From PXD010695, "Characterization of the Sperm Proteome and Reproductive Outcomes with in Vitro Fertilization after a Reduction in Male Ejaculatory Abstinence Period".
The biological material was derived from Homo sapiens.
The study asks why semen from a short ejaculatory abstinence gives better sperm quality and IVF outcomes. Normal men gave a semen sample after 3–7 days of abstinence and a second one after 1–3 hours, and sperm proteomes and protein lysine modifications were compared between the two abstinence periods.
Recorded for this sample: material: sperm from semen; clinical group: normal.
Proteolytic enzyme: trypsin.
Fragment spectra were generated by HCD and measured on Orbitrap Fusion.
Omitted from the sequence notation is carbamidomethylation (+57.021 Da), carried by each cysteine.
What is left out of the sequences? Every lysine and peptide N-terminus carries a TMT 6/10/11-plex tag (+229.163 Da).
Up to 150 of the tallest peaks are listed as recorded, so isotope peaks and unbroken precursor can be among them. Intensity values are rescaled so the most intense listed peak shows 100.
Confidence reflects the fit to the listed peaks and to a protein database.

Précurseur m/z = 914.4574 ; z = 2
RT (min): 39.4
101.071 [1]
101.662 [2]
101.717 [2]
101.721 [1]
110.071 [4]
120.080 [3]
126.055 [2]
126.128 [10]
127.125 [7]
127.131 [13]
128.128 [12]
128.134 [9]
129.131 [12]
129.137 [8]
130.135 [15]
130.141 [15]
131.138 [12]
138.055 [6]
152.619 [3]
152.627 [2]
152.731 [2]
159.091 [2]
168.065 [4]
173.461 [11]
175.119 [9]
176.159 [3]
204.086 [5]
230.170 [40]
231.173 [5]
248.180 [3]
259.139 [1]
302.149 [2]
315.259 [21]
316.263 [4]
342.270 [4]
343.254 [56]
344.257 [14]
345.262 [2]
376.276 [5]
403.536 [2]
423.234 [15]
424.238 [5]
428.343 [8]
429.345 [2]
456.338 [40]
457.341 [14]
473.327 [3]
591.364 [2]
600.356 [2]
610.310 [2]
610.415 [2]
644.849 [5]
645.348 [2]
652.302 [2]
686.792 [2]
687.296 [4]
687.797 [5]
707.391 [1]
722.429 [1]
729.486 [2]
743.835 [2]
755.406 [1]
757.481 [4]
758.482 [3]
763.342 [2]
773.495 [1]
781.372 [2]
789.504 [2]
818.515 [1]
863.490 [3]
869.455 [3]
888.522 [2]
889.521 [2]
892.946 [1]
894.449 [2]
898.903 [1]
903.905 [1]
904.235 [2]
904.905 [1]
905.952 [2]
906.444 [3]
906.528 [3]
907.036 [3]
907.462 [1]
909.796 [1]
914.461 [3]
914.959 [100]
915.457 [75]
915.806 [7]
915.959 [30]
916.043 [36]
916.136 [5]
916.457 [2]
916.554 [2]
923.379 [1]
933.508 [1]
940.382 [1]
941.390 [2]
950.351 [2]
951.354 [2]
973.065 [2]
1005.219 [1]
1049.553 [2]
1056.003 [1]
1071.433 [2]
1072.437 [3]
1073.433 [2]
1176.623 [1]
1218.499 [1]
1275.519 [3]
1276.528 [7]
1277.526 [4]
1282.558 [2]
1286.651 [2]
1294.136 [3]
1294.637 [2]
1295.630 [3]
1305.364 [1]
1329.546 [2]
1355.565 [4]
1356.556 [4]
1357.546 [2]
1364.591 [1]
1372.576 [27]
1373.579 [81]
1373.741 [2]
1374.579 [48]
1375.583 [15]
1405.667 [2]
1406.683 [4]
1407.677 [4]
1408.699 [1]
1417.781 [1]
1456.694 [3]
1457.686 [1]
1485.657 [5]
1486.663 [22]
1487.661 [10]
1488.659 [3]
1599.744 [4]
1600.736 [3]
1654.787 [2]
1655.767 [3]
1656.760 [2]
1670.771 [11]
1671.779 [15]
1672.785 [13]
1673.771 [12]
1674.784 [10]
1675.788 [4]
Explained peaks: 343.254 b1, 230.170 tag ion, 456.338 b2, 1372.576 y12, 315.259 a1, 130.141 reporter, 130.135 reporter, 423.234 y3, 344.257 b1 iso1, 457.341 b2 iso1, 127.131 reporter, 129.131 reporter, 128.128 reporter, 131.138 reporter, 126.128 reporter, 175.119 y1, 128.134 reporter, 129.137 reporter, 428.343 a2, 127.125 reporter, 424.238 y3 iso1, 231.173 tag ion iso1, 1485.657 y13, 757.481 b5, 316.263 a1 iso1, 914.461 parent++, 1072.437 y9 iso1, 120.080 F immonium, 758.482 b5 iso1, 1275.519 y11, 1405.667 b11, 652.302 y6, 1071.433 y9, 889.521 b6 iso1, 888.522 b6, 302.149 internal PGF, 905.952 parent-NH3++, 729.486 a5, 429.345 a2 iso1, 1073.433 y9 iso2, 610.415 b4, 686.792 y12++, 345.262 b1 iso2, 763.342 y7-NH3, 1218.499 y10, 101.071 Q immonium, 259.139 y2-NH3
Possible peptides:
- IIPGFMCQGGDFTR [very strong, 99%]
Chemical formula: C78[13C]4H127N20[15N]O22S2; Mass error: -0.4 ppm; Matched intensity: 37%; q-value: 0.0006; Measured neutral mass: 1826.900 Da; Stretches of unproven order: C7-Q8, G9-D11, F12-T13